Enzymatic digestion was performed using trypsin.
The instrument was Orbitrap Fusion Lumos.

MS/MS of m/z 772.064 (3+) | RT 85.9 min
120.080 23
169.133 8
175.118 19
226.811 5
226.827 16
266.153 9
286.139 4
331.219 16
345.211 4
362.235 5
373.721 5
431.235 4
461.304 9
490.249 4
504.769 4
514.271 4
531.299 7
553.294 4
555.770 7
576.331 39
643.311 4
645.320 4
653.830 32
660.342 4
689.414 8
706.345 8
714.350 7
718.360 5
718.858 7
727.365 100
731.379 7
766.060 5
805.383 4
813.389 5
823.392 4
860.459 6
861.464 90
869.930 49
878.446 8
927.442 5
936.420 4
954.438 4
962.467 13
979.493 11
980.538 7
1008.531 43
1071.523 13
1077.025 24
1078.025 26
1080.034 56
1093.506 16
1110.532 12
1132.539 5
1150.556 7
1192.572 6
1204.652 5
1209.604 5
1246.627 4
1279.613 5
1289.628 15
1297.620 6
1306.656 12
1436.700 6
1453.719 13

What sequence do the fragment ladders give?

The 3+ precursor at m/z 772.064 corresponds to a neutral mass of 2313.170 Da.

From a start of water plus a proton (19.018), the y ions read from the C-terminal end:
y1 175.118: +156.100 = R
y2 331.219: +156.101 = R
y4 531.299: +200.080 = a gap (could be A + E, or C + P, in either order)
y5 660.342: +129.043 = E
y6 731.379: +71.037 = A
y7 878.446: +147.067 = F
y8 979.493: +101.047 = T
y9 1110.532: +131.039 = M
y10 1209.604: +99.072 = V
y11 1306.656: +97.052 = P
y12 1453.719: +147.063 = F
Beyond the last y ion, up to the whole peptide (MH+): 860.46 = an unresolved gap

b ladder from the N-terminus, baseline proton = 1.007:
b1 362.235: +361.228 = G with the terminal +304.21
b2 461.304: +99.069 = V
b3 576.331: +115.027 = D
b4 689.414: +113.083 = L/I
b6 861.464: +172.050 = a gap (could be D + G, in either order)
b7 1008.531: +147.067 = F
b9 1204.652: +196.121 = a gap (could be P + V, in either order)

Result: [TMTpro]-GVDL[gap 172.050]FPVMTFAE[gap 200.080]RR, incomplete where a mass is shown. Mass does not tell L from I, so L stands for either.

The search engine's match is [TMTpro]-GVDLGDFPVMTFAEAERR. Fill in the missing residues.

GD accounts for the 172.050 gap (calc. 172.048).
AE accounts for the 200.080 gap (calc. 200.080).
The whole peptide comes to 2313.175 Da, against 2313.170 measured.

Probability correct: 0.99
Assignments: Imm-F = 120.080, y1 = 175.118, y4^2+ = 266.153, int(DLG) = 286.139, y2 = 331.219, b1 = 362.235, b2 = 461.304, y8^2+ = 490.249, y4-NH3 = 514.271, y4 = 531.299, y9^2+ = 555.770, b3 = 576.331, y5-NH3 = 643.311, y11-NH3^2+ = 645.320, y11^2+ = 653.830, y5 = 660.342, b4 = 689.414, y6-NH3 = 714.350, y12-H2O^2+ = 718.360, y12-NH3^2+ = 718.858, y12^2+ = 727.365, y6 = 731.379, precursor-H2O^3+ = 766.060, y14^2+ = 813.389, b6 = 861.464, y15^2+ = 869.930, y7 = 878.446, y16^2+ = 927.442, y8-NH3 = 962.467, y8 = 979.493, a7 = 980.538, b7 = 1008.531, y9-NH3 = 1093.506, y9 = 1110.532, y10-NH3 = 1192.572, b9 = 1204.652, y10 = 1209.604, y11-NH3 = 1289.628, y11 = 1306.656, y12-NH3 = 1436.700, y12 = 1453.719